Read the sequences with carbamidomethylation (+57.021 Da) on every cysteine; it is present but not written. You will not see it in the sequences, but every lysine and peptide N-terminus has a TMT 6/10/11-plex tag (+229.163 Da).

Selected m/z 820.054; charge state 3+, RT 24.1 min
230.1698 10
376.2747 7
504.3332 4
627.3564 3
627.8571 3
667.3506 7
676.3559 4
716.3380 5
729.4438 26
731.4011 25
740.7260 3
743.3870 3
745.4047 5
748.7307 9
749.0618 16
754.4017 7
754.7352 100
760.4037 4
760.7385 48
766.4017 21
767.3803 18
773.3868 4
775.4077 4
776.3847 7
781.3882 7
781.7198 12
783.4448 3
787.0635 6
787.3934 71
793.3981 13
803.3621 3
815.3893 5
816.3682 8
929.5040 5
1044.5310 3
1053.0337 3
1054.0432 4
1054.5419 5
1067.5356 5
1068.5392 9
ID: ERFS(+79.97)PPRHDMS(+79.97)PQQK, very likely
PTMs: phosphorylation on S4 and phosphorylation on S11
Elemental formula: C94[13C]8H164N28[15N]2O34P2S
Calculated mass: 2457.1431 Da
Protein match: Serrate RNA effector molecule homolog (srrt, Q66I22)
Assignments: precursor-H3PO4+++ (787.39), y4 (729.44), b4-H3PO4 (731.40), y11-H3PO4++ (766.40), whole tag (230.17), b11-H3PO4++ (816.37), b9-H3PO4++ (667.35), y1 (376.27), y6-H3PO4 (929.50), y11++ (815.39), b9++ (716.34), y2 (504.33), y7-H3PO4 (1044.53)

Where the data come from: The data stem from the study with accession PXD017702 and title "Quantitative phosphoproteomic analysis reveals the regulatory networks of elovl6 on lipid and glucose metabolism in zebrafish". The sample was prepared from Danio rerio. Sample conditions: material: liver; extract: IMAC phosphopeptide enrichment; tmt mix: wild type and elovl6 knockout livers. Proteolytic enzyme: trypsin. Fragmentation was carried out by HCD, with Q Exactive Plus as the instrument.